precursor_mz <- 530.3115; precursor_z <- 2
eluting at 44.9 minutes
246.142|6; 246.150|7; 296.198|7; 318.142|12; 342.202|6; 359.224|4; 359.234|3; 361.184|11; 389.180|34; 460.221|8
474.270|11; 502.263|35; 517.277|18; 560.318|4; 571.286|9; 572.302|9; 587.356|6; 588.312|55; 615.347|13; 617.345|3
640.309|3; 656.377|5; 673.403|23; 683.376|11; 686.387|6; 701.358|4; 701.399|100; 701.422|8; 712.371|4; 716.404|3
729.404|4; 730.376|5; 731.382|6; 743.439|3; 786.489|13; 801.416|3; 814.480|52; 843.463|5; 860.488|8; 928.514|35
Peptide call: KAPGYAILNL [0.99]
Mods: none
Molecular formula: C50H82N12O13
Monoisotopic mass: 1058.6124 Da
Backbone bonds with an ion: 6 of 9
Organism: Caulobacter vibrioides
Precursor neutral mass: 1058.608 Da
Termini: one end was not made by the enzyme
Order not shown by the fragments: K1-A2, P3-Y5
What each peak is: y2 at 246.142, internal-PGY at 318.142, y3-NH3 at 342.202, y3 at 359.224, internal-APGY at 389.180, internal-PGYAI at 502.263, b5 at 517.277, a6 at 560.318, b6-NH3 at 571.286, b6 at 588.312, internal-PGYAIL at 615.347, a7 at 673.403, b7-H2O at 683.376, b7 at 701.399, a8 at 786.489, b8 at 814.480, y8-NH3 at 843.463, y8 at 860.488, b9 at 928.514

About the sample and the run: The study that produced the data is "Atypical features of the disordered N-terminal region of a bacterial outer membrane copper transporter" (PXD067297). The sample comes from Caulobacter vibrioides NA1000. Conditions of this sample: strain: NA1000; medium: PYE. Proteins were digested with trypsin. Acquisition instrument: timsTOF Pro.